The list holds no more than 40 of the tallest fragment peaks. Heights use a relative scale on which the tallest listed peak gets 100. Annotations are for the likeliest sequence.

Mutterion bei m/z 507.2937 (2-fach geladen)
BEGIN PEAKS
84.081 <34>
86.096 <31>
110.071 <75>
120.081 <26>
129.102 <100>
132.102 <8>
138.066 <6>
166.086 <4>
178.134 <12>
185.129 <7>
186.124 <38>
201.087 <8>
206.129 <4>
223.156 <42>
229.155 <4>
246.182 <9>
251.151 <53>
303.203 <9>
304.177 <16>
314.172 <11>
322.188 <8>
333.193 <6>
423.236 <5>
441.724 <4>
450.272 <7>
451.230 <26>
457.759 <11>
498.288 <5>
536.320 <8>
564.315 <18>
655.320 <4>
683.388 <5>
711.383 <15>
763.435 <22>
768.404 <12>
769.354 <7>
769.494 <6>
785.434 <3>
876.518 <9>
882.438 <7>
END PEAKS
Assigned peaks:
246.182  y2 +KV
303.203  y3 +G
450.272  y4 +F
763.435  y7 +AEI
876.518  y8 +L
251.151  b2 +HL
322.188  b3 +A
451.230  b4 +E
564.315  b5 +I
711.383  b6 +F
768.404  b7 +G
229.155  y2-17
304.177  b3-18
223.156  a2
423.236  a4
536.320  a5
683.388  a6
498.288  precursor-18^2
185.129  int LA
186.124  int GK
201.087  int AE
314.172  int LAE
333.193  int FGK
84.081  immonium K-17
86.096  immonium L/I
110.071  immonium H
120.081  immonium F
Candidate sequences:
1) HLAEIFGKV	near certain, 99%
Mods: none | Elemental formula: C48H76N12O12 | Calculated mass: 1012.5706 Da | Precursor mass error: +2.2 ppm | Bond coverage: 7 of 8 | From protein: Importin-8 (IPO8, O15397) | Organism: Homo sapiens | Neutral mass: 1012.573 Da | Order not fixed by the main ion series: K8-V9

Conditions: Organism of origin: Homo sapiens. These peptides were analyzed without prior protease digestion. Precursors were fragmented using HCD; instrument: Orbitrap Fusion.